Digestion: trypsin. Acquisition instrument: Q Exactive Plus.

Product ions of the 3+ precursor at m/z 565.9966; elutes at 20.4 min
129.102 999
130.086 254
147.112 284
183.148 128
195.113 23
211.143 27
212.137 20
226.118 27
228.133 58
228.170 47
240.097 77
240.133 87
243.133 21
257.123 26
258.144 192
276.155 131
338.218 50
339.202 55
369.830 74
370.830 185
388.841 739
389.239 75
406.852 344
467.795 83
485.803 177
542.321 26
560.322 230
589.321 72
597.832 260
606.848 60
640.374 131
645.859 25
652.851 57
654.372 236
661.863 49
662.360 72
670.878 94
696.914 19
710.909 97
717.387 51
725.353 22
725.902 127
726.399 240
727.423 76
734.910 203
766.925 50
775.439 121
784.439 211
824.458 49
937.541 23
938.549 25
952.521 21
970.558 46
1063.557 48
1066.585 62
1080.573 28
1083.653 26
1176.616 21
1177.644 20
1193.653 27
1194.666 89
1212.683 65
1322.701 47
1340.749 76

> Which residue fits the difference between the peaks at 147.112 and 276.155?
The observed gap, 129.043, agrees with the residue mass of glutamate (E), 129.043.

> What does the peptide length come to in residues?
Residues: 14.

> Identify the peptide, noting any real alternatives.
KVQQELSRPQILEK
How sure: near certain, 99%

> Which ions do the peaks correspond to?
y1-18 at 129.102, y1 at 147.112, b10^2+ at 597.832, y1-17 at 130.086, y12-17^2+ at 726.399, b11^2+ at 654.372, prec-17^3+ at 560.322, y13^2+ at 784.439, y12^2+ at 734.910, y2-18 at 258.144, y2 at 276.155, y12-18^2+ at 725.902, b13^2+ at 775.439, b12^2+ at 710.909, y11^2+ at 670.878, b10 at 1194.666, y6 at 727.423, y11 at 1340.749, y3 at 389.239, y11-17^2+ at 662.360, b10-17^2+ at 589.321, y10 at 1212.683, b9 at 1066.585, y10^2+ at 606.848, VQ internal at 228.133, b3-17 at 339.202, b3-18 at 338.218, b13-17^2+ at 766.925, y11-18^2+ at 661.863, b2 at 228.170, y8 at 970.558, b2-17 at 211.143, PQ internal at 226.118, y9^2+ at 542.321, y9 at 1083.653, QQ internal at 257.123, b11-17^2+ at 645.859, EL internal at 243.133, b8-17 at 952.521, b10-17 at 1177.644

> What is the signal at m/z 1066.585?
m/z 1066.585 is identified as b9, representing the first 9 residues (KVQQELSRP), charge 1+.

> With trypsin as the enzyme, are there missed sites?
Count: 1. Location: after K1.

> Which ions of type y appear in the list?
y1, y2, y3, y6, y8, y9, y10, y11, y12 and y13.